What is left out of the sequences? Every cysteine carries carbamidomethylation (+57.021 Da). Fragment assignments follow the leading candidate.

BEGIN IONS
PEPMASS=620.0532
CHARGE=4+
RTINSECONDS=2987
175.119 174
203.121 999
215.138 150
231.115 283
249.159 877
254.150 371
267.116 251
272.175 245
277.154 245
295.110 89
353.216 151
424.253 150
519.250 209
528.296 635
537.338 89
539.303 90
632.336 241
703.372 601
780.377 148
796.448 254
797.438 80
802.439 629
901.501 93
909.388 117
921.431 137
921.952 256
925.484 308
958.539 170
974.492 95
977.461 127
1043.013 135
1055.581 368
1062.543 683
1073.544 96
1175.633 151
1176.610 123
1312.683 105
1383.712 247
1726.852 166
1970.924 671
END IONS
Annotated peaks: {"y1": 175.119, "a2": 203.121, "b2": 231.115, "y4": 539.303, "y7": 796.448, "y16++": 921.431, "y8": 925.484, "y17-NH3++": 977.461, "y9": 1062.543, "y10": 1175.633, "y11": 1312.683, "y12": 1383.712, "y15": 1726.852, "y17": 1970.924}
Top candidate: VMYLEDDDIAHIHEGSLNIHR [99%]
PTMs: none | Formula: C107H165N31O35S | Calculated mass: 2476.1805 Da | Precursor error: +1.3 ppm | Explained intensity: 40% | Bonds covered: 12 of 20 | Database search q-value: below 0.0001 | From protein: glutamine--fructose-6-phosphate transaminase (isomerizing) (SMACR_00314, A0A8S9A5X9) | Protein positions: 291-311 | Species: Sordaria macrospora | Observed mass: 2476.184 Da | Stretches of unproven order: V1-M2, Y3-L4, D7-I9, G15-L17, N18-H20
Likely interfering peptide: ALPGVVALSERQ (2+), giving y4 519.250, b6 537.338, y5 632.336, y6 703.372, y7 802.439, y10 1055.581

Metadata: The sample was taken from Sordaria macrospora. Sample conditions: strain: R19027 (wild type); genotype: wild type; genome: PRJNA391581; material: mycelium; time: 7 days; medium: BMM liquid medium; method: trypsin digestion, pH 8. Protease used: trypsin.